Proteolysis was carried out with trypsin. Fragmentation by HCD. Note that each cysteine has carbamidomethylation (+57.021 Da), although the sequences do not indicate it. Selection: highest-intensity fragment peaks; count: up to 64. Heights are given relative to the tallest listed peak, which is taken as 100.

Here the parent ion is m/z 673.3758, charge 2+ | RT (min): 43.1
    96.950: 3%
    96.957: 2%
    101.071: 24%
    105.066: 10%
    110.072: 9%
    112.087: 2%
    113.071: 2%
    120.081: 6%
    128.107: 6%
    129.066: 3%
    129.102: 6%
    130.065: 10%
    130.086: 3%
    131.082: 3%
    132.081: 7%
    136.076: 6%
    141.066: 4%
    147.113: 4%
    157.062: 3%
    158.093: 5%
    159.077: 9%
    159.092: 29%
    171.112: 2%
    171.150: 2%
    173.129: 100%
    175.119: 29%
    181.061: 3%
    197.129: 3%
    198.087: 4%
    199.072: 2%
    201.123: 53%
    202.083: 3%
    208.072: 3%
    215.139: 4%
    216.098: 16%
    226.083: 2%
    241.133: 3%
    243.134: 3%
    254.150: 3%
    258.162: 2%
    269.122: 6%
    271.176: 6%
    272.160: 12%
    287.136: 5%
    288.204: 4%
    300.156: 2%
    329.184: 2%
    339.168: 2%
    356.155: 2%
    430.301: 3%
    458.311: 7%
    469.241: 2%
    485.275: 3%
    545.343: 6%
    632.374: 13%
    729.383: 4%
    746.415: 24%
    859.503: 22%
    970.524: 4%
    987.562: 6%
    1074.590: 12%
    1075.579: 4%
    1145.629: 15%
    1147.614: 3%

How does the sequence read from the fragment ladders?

Since the precursor at m/z 673.3758 has charge 2+, its neutral mass is 1344.737 Da.

Here is the y series, read from the C-terminus and starting from water plus a proton (19.018):
y1 175.119: +156.101 = R
y2 288.204: +113.085 = L/I
y4 458.311: +170.107 = maybe A + V, or G + L/I; order not shown
y5 545.343: +87.032 = S
y6 632.374: +87.031 = S
y7 746.415: +114.041 = N
y8 859.503: +113.088 = L/I
y9 987.562: +128.059 = Q
y10 1074.590: +87.028 = S
y11 1145.629: +71.039 = A
From the last y ion to the whole peptide (MH+): 200.12 = maybe L/I + S, or T + V; order not shown

b series, read from the N-terminus, beginning at a proton (1.007):
b2 201.123: +200.116 = maybe L/I + S, or T + V; order not shown
b3 272.160: +71.037 = A

From these steps alone: {200.116}ASQLNSS{170.107}LR. I and L are not distinguished.

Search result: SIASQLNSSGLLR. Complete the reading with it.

SI accounts for the 200.116 gap (calc. 200.116).
GL accounts for the 170.107 gap (calc. 170.106).
The whole peptide comes to 1344.736 Da, against 1344.737 measured.

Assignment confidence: confident
Fragment ions: imm(Q) 101.071, imm(R-NH3) 112.087, int AS-CO 131.082, int AS-H2O 141.066, y1-NH3 158.093, int AS 159.077, int GL 171.112, a2 173.129, y1 175.119, int SQ-H2O 198.087, b2 201.123, int NS 202.083, int SQ 216.098, b3-H2O 254.150, y2-NH3 271.176, b3 272.160, int ASQ 287.136, y2 288.204, int SQL 329.184, y4 458.311, b5-H2O 469.241, y9-H2O++ 485.275, y5 545.343, y6 632.374, y7-NH3 729.383, y7 746.415, y8 859.503, y9-NH3 970.524, y9 987.562, y10 1074.590, y11 1145.629